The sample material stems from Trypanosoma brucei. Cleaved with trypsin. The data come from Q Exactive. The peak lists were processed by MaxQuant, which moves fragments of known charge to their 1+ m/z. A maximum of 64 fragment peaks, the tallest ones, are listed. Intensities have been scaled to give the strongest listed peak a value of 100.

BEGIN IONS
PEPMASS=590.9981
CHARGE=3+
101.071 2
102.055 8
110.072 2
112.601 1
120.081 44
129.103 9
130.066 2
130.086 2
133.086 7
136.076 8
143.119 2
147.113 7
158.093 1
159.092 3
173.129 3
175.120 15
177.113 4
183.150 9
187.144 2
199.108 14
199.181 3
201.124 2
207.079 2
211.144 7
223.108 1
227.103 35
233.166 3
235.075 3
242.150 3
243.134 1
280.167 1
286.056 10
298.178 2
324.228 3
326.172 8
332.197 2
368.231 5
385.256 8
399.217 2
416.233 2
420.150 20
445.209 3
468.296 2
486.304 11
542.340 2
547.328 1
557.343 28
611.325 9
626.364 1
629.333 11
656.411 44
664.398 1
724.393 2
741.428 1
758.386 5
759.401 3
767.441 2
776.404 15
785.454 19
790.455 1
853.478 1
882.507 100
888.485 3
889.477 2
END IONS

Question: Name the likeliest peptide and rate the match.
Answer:
#1 M[+15.9949]SPILAFLPEVATPLR, confident, 99%

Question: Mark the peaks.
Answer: 102.055: E immonium; 120.081: F immonium; 158.093: y1-NH3; 175.120: y1; 183.150: int PI-CO; 199.108: int TP; 207.079: a2; 211.144: int PI; 227.103: int PE; 235.075: b2; 280.167: int SPI-H2O; 298.178: int SPI; 324.228: int PIL; 326.172: int PEV; 332.197: int LAF; 368.231: y3-NH3; 385.256: y3; 445.209: b4; 468.296: y4-H2O; 486.304: y4; 557.343: y5; 611.325: b6-H2O; 629.333: b6; 656.411: y6; 758.386: b7-H2O; 767.441: y7-H2O; 776.404: b7; 785.454: y7; 882.507: y8

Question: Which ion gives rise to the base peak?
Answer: At m/z 882.507 the ion is y8, which denotes the last 8 residues (PEVATPLR), charge 1+.